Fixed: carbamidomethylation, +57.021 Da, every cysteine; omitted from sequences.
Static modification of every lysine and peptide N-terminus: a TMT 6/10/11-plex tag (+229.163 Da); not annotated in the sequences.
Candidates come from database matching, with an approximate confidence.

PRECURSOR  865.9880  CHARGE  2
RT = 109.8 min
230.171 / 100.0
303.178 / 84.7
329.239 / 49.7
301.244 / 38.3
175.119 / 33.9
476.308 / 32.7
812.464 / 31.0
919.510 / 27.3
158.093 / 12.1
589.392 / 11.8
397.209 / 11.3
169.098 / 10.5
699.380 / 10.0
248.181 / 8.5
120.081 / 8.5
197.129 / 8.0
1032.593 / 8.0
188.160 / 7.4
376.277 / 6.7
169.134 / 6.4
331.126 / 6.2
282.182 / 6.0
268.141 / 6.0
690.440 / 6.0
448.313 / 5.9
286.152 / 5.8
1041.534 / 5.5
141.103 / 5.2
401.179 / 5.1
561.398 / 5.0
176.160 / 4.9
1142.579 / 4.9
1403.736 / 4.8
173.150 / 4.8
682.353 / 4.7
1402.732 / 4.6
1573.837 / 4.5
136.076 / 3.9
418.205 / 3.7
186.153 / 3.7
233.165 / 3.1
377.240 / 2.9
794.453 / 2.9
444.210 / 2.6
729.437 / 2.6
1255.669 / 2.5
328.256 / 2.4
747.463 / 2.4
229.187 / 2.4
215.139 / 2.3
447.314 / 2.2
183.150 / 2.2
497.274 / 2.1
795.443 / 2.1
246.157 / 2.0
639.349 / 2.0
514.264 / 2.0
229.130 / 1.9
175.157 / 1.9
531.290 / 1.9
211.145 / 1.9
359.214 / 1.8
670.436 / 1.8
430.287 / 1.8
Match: VFLTGGDLPALDGAR
Match confidence: near certain, 99%
Close rivals: none
Formula: C75[13C]4H128N19[15N]O23; Calculated monoisotopic mass: 1729.9566 Da; Mass error: +2.8 ppm; Matched intensity: 87%; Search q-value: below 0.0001; Protein match: Gamma-aminobutyric acid type B receptor subunit 1 (Gabbr1, Q9WV18); Protein's organism: Mus musculus; Neutral mass: 1729.961 Da; Stretches of unproven order: G6-D7, P9-A10
Peak assignments: 120.081 = Imm-F, 141.103 = internal PA-CO, 158.093 = y1-NH3, 169.098 = internal PA, 175.119 = y1, 183.150 = internal LP-CO, 197.129 = internal LT-H2O, 211.145 = internal LP, 215.139 = internal LT, 229.130 = y2-NH3, 230.171 = tag ion, 246.157 = y2, 282.182 = internal LPA, 286.152 = y3-NH3, 301.244 = a1, 303.178 = y3, 329.239 = b1, 331.126 = internal TGGD, 397.209 = internal DLPA, 401.179 = y4-NH3, 418.205 = y4, 448.313 = a2, 476.308 = b2, 514.264 = y5-NH3, 531.290 = y5, 561.398 = a3, 589.392 = b3, 682.353 = y7-NH3, 690.440 = b4, 699.380 = y7, 747.463 = b5, 794.453 = y8-H2O, 795.443 = y8-NH3, 812.464 = y8, 919.510 = b7, 1032.593 = b8, 1041.534 = y11, 1142.579 = y12, 1255.669 = y13, 1402.732 = y14, 1403.736 = y14 13C

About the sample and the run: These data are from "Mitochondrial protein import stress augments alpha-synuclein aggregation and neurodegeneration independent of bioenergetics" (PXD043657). The material is from Mus musculus. The sample: material: spinal cord, Triton X-100 insoluble fraction; extract: 0.5% Triton X-100 insoluble fraction. Cleavage enzyme: trypsin. The mass spectrometer was Orbitrap Fusion Lumos.